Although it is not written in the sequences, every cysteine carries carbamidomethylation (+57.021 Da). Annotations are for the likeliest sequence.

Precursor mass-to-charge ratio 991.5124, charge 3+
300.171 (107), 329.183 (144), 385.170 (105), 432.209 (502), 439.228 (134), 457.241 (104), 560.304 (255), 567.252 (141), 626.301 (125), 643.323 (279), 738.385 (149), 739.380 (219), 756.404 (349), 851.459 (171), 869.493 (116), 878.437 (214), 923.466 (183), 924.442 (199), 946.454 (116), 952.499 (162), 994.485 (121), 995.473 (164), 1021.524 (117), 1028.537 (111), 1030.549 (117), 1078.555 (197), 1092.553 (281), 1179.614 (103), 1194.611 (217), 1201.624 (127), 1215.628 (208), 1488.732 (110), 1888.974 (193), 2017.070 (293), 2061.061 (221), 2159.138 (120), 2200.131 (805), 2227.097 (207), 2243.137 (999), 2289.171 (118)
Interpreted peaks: {"y20²⁺": 1030.549, "b9²⁺": 457.241, "b21": 2159.138, "y6-H2O": 626.301, "y11-H2O": 1194.611, "y20-H2O²⁺": 1021.524}
Sequence: GRGADLM[Oxidation]PVVFTSGIGSVQ[Deamidated]RLLGDGEAPR 15%; alternatively TLNAESIKNGIETNTQITIGHRAAEYK 15%
The fragments do not clearly separate these candidates.
Precursor neutral mass: 2971.515 Da

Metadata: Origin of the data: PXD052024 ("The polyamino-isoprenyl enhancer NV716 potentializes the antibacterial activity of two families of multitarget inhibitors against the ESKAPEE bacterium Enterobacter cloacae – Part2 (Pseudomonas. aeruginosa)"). Sampled organism(s): Pseudomonas aeruginosa BWHPSA046. Conditions of this sample: strain: PAO1; material: total cell lysate; extract: streptavidin enrichment of desthiobiotin-clicked proteins. Proteins were cut into peptides with trypsin. Instrument of acquisition: Q Exactive Plus. Charge deconvolution was applied to those fragments whose charge was readable.